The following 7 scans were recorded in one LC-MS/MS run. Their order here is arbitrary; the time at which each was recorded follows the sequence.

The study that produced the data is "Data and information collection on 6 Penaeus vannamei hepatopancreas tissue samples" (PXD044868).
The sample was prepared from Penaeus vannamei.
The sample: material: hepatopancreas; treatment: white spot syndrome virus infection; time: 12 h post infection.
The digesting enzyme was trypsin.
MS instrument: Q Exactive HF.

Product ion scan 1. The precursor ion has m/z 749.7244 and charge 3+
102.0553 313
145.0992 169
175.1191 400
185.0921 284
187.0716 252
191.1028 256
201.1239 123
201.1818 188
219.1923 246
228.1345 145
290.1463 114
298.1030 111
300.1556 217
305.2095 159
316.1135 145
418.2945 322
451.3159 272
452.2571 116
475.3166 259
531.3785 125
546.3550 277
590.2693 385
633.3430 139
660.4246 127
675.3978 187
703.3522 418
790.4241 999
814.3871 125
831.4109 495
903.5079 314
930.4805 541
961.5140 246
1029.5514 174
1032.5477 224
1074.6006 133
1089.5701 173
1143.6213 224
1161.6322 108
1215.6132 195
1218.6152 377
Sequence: [iTRAQ8plex]-GLAEDIEGEVVQINWDR
Match confidence: 0.99
Assigned peaks: 175.1191 -> y1 | 290.1463 -> y2 | 590.2693 -> y4 | 703.3522 -> y5 | 831.4109 -> y6 | 930.4805 -> y7 | 1029.5514 -> y8 | 1215.6132 -> y10 | 475.3166 -> b2 | 546.3550 -> b3 | 675.3978 -> b4 | 790.4241 -> b5 | 903.5079 -> b6 | 1032.5477 -> b7 | 1089.5701 -> b8 | 1218.6152 -> b9 | 814.3871 -> y6-17 | 187.0716 -> EG internal | 228.1345 -> VQ internal | 298.1030 -> AED-18 internal | 300.1556 -> IEG internal | 316.1135 -> AED internal | 102.0553 -> imm E
Elution time: 54.6 minutes

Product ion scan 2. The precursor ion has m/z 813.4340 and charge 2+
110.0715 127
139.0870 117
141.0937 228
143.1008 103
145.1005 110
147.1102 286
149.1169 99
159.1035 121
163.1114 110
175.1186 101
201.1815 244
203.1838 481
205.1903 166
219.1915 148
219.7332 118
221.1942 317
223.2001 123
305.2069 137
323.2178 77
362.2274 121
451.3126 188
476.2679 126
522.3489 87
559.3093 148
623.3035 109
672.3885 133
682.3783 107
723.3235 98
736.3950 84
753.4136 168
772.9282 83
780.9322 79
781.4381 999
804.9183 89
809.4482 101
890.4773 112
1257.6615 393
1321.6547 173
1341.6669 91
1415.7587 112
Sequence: [iTRAQ8plex]-GNM[Oxidation]IHAC[Carbamidomethyl]AK[iTRAQ8plex]
Match confidence: 0.99
Assigned peaks: 451.3126 -> y1 | 522.3489 -> y2 | 682.3783 -> y3 | 753.4136 -> y4 | 890.4773 -> y5 | 362.2274 -> b1 | 476.2679 -> b2 | 623.3035 -> b3 | 736.3950 -> b4 | 559.3093 -> b3-64 | 672.3885 -> b4-64 | 809.4482 -> b5-64 | 804.9183 -> prec-17^2 | 110.0715 -> imm H | 305.2069 -> whole tag
Elution time: 18.2 minutes

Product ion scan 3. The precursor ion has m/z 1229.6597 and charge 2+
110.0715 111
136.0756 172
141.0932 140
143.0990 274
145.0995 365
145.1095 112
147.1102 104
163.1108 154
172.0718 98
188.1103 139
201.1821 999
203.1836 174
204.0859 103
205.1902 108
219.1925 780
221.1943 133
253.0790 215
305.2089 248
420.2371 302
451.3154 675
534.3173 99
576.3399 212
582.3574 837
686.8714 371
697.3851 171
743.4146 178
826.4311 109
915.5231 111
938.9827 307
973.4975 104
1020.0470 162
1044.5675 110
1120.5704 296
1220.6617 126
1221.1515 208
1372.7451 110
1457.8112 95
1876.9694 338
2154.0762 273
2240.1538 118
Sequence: [iTRAQ8plex]-DRPIEESLQLFEDMK[iTRAQ8plex]
Match confidence: 0.99
Assigned peaks: 451.3154 -> y1 | 582.3574 -> y2 | 697.3851 -> y3 | 826.4311 -> y4 | 973.4975 -> y5 | 1020.0470 -> y14^2 | 420.2371 -> b1 | 576.3399 -> b2 | 915.5231 -> b5 | 1044.5675 -> b6 | 1372.7451 -> b9 | 686.8714 -> b9^2 | 743.4146 -> b10^2 | 1876.9694 -> b13 | 938.9827 -> b13^2 | 1220.6617 -> prec-18^2 | 1221.1515 -> prec-17^2
Elution time: 54.0 minutes

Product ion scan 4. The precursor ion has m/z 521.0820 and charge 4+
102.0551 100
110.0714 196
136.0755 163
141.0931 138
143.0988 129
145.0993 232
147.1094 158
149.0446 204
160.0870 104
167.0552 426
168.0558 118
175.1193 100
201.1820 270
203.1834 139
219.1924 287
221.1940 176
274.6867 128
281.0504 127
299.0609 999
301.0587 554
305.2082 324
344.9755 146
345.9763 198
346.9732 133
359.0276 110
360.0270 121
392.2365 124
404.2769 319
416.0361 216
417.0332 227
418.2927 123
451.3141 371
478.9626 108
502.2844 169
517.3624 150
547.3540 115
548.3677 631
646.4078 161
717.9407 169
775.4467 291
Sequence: [iTRAQ8plex]-VLEEINK[iTRAQ8plex]VPK[iTRAQ8plex]
Match confidence: 0.99
Assigned peaks: 451.3141 -> y1 | 548.3677 -> y2 | 274.6867 -> y2^2 | 404.2769 -> b1 | 517.3624 -> b2 | 646.4078 -> b3 | 775.4467 -> b4 | 717.9407 -> b7^2 | 102.0551 -> imm E | 305.2082 -> whole tag
Elution time: 40.4 minutes

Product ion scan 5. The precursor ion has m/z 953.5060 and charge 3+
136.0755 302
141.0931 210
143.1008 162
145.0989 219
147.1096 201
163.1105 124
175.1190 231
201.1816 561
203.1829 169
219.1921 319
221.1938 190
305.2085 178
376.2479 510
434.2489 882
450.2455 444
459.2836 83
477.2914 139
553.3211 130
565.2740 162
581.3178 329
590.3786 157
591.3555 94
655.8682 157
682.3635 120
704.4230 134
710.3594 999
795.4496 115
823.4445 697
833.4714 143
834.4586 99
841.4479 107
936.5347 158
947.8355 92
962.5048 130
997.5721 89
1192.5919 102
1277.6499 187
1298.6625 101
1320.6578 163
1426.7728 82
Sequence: [iTRAQ8plex]-ATLNEETEQLDEALK[iTRAQ8plex]DFQR
Match confidence: 0.99
Assigned peaks: 175.1190 -> y1 | 450.2455 -> y3 | 565.2740 -> y4 | 997.5721 -> y5 | 591.3555 -> y7^2 | 655.8682 -> y8^2 | 376.2479 -> b1 | 477.2914 -> b2 | 590.3786 -> b3 | 704.4230 -> b4 | 833.4714 -> b5 | 962.5048 -> b6 | 1192.5919 -> b8 | 1320.6578 -> b9 | 459.2836 -> b2-18 | 947.8355 -> prec-17^3
Elution time: 53.3 minutes

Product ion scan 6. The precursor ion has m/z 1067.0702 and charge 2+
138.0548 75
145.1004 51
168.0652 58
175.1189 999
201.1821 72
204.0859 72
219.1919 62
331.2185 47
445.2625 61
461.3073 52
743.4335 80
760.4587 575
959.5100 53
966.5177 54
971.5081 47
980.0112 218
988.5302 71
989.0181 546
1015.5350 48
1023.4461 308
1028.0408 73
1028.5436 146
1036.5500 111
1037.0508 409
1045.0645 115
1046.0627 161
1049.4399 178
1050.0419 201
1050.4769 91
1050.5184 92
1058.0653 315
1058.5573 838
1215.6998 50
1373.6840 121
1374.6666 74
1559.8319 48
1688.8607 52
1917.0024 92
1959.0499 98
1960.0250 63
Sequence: [iTRAQ8plex]-RLADINVENTEENRR
Match confidence: 0.99
Assigned peaks: 175.1189 -> y1 | 331.2185 -> y2 | 445.2625 -> y3 | 1373.6840 -> y11 | 461.3073 -> b1 | 760.4587 -> b4 | 1215.6998 -> b8 | 1559.8319 -> b11 | 1688.8607 -> b12 | 1959.0499 -> b14 | 980.0112 -> b14^2 | 743.4335 -> b4-17 | 971.5081 -> b14-17^2 | 1058.0653 -> prec-18^2 | 1058.5573 -> prec-17^2
Elution time: 27.5 minutes

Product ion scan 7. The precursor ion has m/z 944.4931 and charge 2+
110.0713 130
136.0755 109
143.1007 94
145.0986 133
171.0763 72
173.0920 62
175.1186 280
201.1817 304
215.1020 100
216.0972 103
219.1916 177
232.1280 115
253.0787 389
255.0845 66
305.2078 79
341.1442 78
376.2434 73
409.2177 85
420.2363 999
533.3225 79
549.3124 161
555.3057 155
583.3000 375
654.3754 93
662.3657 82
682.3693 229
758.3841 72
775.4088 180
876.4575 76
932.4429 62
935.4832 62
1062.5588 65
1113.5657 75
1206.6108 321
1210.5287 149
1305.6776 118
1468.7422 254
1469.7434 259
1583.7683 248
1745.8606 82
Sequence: [iTRAQ8plex]-DYVGSSVTPENFLR
Match confidence: 0.99
Assigned peaks: 175.1186 -> y1 | 549.3124 -> y4 | 775.4088 -> y6 | 876.4575 -> y7 | 1062.5588 -> y9 | 1206.6108 -> y11 | 1305.6776 -> y12 | 1468.7422 -> y13 | 420.2363 -> b1 | 583.3000 -> b2 | 682.3693 -> b3 | 1113.5657 -> b8 | 758.3841 -> y6-17 | 555.3057 -> a2 | 654.3754 -> a3 | 935.4832 -> prec-18^2 | 341.1442 -> PEN internal | 136.0755 -> imm Y | 1469.7434 -> y13 isotope
Elution time: 45.6 minutes